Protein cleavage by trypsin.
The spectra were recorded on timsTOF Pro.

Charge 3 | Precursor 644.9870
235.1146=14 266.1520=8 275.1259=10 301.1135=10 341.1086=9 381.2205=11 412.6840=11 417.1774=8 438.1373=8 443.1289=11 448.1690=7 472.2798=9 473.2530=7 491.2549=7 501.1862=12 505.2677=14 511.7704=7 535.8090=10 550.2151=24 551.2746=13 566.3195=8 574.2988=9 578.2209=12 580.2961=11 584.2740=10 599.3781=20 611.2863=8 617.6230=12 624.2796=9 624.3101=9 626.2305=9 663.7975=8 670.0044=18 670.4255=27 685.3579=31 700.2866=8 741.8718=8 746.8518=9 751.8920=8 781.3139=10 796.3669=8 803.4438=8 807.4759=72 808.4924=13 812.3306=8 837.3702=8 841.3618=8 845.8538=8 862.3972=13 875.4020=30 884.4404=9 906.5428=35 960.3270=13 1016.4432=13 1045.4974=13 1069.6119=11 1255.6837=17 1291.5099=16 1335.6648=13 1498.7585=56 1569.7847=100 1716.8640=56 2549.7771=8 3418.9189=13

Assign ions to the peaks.
599.3781 -> y5; 670.4255 -> y6 +A; 807.4759 -> y7 +H; 906.5428 -> y8 +V; 1069.6119 -> y9 +Y; 1255.6837 -> y11 +DA; 685.3579 -> y12++ +N; 1498.7585 -> y13 +E; 1569.7847 -> y14 +A; 1716.8640 -> y15 +F; 417.1774 -> b4-H2O; 301.1135 -> int NDA

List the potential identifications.
1. SEFAENDAYVHATPLIR [high, 99%]

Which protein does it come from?
Dihydrolipoyllysine-residue acetyltransferase component of pyruvate dehydrogenase complex (aceF, P06959), residues 318 to 334.